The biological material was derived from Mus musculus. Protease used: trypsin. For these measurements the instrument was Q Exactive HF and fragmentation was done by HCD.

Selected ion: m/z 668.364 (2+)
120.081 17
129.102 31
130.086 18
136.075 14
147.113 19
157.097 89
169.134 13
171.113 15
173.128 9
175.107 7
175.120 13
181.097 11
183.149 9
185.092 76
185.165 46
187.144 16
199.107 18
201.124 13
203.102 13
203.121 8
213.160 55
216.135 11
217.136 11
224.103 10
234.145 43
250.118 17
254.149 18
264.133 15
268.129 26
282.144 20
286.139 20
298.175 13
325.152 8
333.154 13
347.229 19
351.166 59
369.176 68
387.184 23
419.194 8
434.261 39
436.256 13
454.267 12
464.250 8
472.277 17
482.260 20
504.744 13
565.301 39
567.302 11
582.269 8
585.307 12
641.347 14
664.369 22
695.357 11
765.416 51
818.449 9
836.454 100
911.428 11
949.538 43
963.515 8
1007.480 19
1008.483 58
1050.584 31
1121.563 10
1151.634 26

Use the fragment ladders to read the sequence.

Precursor (2+) at m/z 668.364: neutral mass 1334.713 Da.

Beginning at water plus a proton (19.018), read the y ions from the C-terminus:
y1 147.113: +128.095 = K
y2 234.145: +87.032 = S
y3 347.229: +113.084 = L/I
y4 434.261: +87.032 = S
y5 565.301: +131.040 = M
y6 664.369: +99.068 = V
y7 765.416: +101.047 = T
y8 836.454: +71.038 = A
y9 949.538: +113.084 = L/I
y10 1050.584: +101.046 = T
y11 1151.634: +101.050 = T
Mass difference, last y ion to MH+: 184.09 = a gap that could be P + S

For the b series, read from the N-terminus and start from a proton (1.007):
b2 185.092: +184.085 = a gap that could be P + S
b3 286.139: +101.047 = T
b4 387.184: +101.045 = T

These steps get as far as [184.085 Da]TTLATVMSLSK, leaving the gaps open. I and L are not distinguished.

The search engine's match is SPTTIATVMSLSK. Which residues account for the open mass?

184.085 = SP (calculated 184.085)
Calculated mass 1334.712 Da; observed 1334.713 Da.

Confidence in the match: near certain
Marked peaks: 147.113 -> y1, 234.145 -> y2, 347.229 -> y3, 434.261 -> y4, 565.301 -> y5, 664.369 -> y6, 765.416 -> y7, 836.454 -> y8, 949.538 -> y9, 1050.584 -> y10, 1151.634 -> y11, 185.092 -> b2, 286.139 -> b3, 387.184 -> b4, 129.102 -> y1-H2O, 130.086 -> y1-NH3, 216.135 -> y2-H2O, 818.449 -> y8-H2O, 268.129 -> b3-H2O, 369.176 -> b4-H2O, 482.260 -> b5-H2O, 157.097 -> a2, 171.113 -> internal-PT-CO, 173.128 -> internal-TV-CO, 175.107 -> internal-TT-CO, 181.097 -> internal-PT-H2O, 199.107 -> internal-PT, 201.124 -> internal-TV, 203.102 -> internal-TT, 419.194 -> internal-TVMS